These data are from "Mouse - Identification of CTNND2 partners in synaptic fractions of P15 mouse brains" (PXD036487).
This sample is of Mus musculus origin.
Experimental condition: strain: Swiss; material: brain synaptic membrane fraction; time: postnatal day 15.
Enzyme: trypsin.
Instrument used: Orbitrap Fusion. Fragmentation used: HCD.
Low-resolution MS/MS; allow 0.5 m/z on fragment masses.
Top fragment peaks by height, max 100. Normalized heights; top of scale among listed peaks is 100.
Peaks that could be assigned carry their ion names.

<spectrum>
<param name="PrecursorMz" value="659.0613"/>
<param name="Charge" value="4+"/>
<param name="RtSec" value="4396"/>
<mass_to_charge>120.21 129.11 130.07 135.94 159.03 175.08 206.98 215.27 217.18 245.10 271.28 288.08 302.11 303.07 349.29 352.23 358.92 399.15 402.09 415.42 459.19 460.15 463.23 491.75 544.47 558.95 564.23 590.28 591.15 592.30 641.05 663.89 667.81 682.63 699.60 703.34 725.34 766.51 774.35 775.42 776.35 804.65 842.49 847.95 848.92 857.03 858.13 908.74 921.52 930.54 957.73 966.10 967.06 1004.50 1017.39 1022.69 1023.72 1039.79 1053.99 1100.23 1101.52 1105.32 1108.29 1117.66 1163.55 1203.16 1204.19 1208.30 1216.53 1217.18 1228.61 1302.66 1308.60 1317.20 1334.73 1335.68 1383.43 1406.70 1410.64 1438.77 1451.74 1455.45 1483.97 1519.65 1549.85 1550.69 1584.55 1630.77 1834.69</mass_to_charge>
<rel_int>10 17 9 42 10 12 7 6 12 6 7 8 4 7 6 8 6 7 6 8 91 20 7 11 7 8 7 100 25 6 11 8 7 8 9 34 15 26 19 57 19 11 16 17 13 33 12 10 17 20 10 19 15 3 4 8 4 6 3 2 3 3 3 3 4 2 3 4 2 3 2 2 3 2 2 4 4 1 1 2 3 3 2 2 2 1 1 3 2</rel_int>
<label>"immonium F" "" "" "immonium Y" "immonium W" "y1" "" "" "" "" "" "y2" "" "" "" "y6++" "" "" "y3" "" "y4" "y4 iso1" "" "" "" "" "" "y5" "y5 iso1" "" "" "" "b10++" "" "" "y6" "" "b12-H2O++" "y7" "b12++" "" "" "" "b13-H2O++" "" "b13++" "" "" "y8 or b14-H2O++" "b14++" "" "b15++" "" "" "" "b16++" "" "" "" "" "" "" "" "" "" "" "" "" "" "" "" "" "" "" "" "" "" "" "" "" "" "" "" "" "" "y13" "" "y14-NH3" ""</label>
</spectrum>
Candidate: KETYDWYPNHNTYFALMGNLR
Assignment confidence: 0.99
Mass error: -0.3 ppm | Share of listed intensity explained: 60% | Bonds covered: 11 of 20 | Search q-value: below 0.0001 | Protein: Small ribosomal subunit protein mS33 (Mrps33, Q9D2R8) | Protein positions: 46-66 | Order not fixed by the main ion series: K1-P8, N9-H10, N11-T12